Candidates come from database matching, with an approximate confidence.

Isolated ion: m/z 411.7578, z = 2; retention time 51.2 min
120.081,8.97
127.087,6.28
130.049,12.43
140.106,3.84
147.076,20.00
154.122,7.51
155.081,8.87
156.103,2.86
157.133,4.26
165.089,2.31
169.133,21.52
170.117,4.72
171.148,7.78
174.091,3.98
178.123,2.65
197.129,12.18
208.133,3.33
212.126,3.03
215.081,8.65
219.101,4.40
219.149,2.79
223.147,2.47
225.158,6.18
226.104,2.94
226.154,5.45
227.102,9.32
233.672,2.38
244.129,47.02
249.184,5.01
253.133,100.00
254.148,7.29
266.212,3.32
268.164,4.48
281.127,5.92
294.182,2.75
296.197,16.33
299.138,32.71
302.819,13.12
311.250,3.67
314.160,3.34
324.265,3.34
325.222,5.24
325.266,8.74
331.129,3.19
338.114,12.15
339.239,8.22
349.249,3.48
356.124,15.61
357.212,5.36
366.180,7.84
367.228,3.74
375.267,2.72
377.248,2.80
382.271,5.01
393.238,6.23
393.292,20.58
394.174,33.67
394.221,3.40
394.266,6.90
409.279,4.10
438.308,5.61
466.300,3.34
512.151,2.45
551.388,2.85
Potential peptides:
#1 LGPVVLPQ | 98%
Formula: C39H67N9O10; Mass error: -0.1 ppm; Cleavages seen: 5 of 7; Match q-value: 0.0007; Neutral mass: 821.501 Da; Residues the ladder does not order: L1-P3
Marked peaks:
mz,ion
130.049,y1-NH3
147.076,y1
227.102,y2-NH3
244.129,y2
268.164,b3
339.239,a4
357.212,y3
367.228,b4
438.308,a5
466.300,b5

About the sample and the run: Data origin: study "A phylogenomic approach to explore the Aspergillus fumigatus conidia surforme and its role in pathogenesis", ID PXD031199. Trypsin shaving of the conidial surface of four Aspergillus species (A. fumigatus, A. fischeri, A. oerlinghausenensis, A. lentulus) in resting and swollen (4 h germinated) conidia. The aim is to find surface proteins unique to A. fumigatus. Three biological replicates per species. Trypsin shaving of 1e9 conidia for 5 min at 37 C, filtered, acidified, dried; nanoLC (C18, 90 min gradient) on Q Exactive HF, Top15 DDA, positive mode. Sample details: material: conidial surface peptides (trypsin shaving); medium: potato dextrose agar. The digest was prepared with trypsin. The measurements were made on Q Exactive HF.